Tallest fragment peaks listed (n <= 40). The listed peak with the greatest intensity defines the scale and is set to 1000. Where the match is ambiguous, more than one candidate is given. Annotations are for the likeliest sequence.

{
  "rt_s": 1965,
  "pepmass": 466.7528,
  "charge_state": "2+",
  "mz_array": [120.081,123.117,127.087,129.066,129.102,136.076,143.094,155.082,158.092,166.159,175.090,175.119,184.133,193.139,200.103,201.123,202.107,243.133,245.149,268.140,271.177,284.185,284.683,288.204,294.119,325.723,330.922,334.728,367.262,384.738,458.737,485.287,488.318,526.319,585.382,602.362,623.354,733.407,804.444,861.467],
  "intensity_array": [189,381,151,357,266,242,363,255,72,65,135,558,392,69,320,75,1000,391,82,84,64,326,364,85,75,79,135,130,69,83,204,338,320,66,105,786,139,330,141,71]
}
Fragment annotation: 602.36 y5 | 175.12 y1 | 129.07 b2 | 733.41 y6 | 488.32 y4 | 200.10 b3 | 804.44 y7 | 288.20 y2 | 158.09 y1-NH3 | 861.47 y8 | 271.18 y2-NH3
Top hit: AGAMNSLIR - 99%
Mass error: +0.1 ppm
Share of listed intensity explained: 33%
Bond coverage: 7 of 8
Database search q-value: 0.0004
Neutral mass: 931.491 Da
Order not shown by the fragments: S6-L7

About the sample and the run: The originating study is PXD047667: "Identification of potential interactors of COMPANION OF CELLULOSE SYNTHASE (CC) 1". The sample under study is from Arabidopsis thaliana. Experimental condition: material: seedlings; time: 10 days growth; medium: liquid half-strength Murashige and Skoog with 1% sucrose; extract: microsomal fraction, anti-GFP immunoprecipitation. Digestion: trypsin. The instrument was Q Exactive HF, and the fragmentation method was HCD.